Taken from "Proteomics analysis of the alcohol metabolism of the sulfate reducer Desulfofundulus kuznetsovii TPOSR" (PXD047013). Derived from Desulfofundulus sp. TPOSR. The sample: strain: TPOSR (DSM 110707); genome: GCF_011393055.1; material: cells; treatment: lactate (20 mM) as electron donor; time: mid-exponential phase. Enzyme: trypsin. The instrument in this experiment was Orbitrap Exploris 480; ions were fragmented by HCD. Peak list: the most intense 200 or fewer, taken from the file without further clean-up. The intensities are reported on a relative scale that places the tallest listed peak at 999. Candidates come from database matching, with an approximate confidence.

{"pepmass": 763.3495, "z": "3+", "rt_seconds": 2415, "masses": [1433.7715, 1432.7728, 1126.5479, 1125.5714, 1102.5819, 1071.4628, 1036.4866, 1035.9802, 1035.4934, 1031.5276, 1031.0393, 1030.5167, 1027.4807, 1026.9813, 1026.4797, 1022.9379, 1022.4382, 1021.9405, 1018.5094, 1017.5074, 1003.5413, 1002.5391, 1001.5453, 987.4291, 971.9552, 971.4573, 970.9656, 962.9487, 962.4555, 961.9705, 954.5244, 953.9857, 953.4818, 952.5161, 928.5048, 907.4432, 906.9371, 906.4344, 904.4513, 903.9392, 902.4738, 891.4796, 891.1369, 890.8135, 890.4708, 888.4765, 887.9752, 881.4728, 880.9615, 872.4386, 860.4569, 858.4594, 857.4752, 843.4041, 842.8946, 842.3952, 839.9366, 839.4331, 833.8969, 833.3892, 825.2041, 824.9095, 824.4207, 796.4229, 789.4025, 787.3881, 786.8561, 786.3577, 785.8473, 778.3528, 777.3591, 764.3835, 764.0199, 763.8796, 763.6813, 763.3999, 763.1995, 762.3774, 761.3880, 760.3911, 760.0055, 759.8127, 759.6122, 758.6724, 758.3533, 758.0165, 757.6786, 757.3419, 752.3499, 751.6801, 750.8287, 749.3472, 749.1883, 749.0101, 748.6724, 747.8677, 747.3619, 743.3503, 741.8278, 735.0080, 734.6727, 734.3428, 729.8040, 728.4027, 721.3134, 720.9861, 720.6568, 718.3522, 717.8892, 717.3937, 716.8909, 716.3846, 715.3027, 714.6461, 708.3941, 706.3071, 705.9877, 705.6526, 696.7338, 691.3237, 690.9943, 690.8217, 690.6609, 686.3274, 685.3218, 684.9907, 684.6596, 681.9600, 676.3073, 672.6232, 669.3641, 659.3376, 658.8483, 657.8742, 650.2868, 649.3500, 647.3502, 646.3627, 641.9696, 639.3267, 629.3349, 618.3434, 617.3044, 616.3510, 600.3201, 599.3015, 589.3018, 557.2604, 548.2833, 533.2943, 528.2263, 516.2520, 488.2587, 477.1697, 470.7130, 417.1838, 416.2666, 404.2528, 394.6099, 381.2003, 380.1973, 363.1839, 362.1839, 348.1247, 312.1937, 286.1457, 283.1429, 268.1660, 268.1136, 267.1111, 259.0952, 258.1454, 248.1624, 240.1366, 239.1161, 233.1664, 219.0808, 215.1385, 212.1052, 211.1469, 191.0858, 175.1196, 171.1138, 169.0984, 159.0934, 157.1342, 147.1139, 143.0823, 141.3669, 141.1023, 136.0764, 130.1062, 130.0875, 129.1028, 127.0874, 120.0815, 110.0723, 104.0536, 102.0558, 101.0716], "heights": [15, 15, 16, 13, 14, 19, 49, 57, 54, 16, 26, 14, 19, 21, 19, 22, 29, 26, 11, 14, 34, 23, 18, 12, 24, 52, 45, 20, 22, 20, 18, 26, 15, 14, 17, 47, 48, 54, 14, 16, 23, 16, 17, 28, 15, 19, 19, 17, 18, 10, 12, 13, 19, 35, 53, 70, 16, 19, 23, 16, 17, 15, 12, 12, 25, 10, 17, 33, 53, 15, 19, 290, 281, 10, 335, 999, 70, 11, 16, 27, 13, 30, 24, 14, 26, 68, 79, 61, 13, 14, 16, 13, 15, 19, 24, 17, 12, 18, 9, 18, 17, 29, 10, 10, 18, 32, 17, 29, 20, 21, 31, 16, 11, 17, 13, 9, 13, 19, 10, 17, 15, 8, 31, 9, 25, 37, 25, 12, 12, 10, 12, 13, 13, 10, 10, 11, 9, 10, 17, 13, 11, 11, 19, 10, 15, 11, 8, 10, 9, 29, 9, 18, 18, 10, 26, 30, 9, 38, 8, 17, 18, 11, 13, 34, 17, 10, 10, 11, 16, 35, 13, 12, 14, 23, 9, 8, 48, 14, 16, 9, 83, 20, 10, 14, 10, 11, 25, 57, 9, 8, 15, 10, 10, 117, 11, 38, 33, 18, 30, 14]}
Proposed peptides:
1. SMEEKLAAEIMDAANNTGGAVK and a calcium ion in place of two protons (+37.947 Da), position not fixed by the fragments (0.40)
Neutral mass: 2287.027 Da
Ion assignments: y1-H2O 129.1028, a2 191.0858, p-H2O³⁺ 13C 757.6786, y17²⁺ 842.3952, p-H2O³⁺ 13C2 758.0165, p-H2O³⁺ 757.3419, y18²⁺ 906.4344, y20²⁺ 1035.4934, y16²⁺ 785.8473, y17²⁺ 13C 842.8946, b2 219.0808, y18²⁺ 13C 906.9371, y18²⁺ 13C2 907.4432, y19²⁺ 970.9656, b3 348.1247, y20³⁺ 690.6609, imm E 102.0558, b20²⁺ 13C 1022.4382, y21³⁺ 734.3428, b6 718.3522, y8 760.3911, b20²⁺ 1021.9405, p-H2O³⁺ 13C3 758.3533, y1 147.1139, y17-NH3²⁺ 833.8969, y10 902.4738, b20²⁺ 13C2 1022.9379, y19-NH3²⁺ 962.4555, y20-H2O²⁺ 13C 1026.9813, y19-H2O²⁺ 961.9705, y19-NH3²⁺ 13C 962.9487, b21²⁺ 1071.4628, y20-H2O²⁺ 1026.4797, y20-H2O²⁺ 13C2 1027.4807, b11²⁺ 617.3044, imm M 104.0536, y21³⁺ 13C2 735.0080, y20³⁺ 13C2 691.3237, y21³⁺ 13C 734.6727, y8 13C 761.3880, y17-H2O²⁺ 833.3892, y20³⁺ 13C 690.9943, y6-NH3²⁺ 258.1454, y7-NH3 629.3349, y1-NH3 130.0875, y13²⁺ 650.2868, b4 477.1697, y7 646.3627, y1-H2O 13C 130.1062, y14-NH3²⁺ 706.3071, y11²⁺ 528.2263, y15-NH3²⁺ 741.8278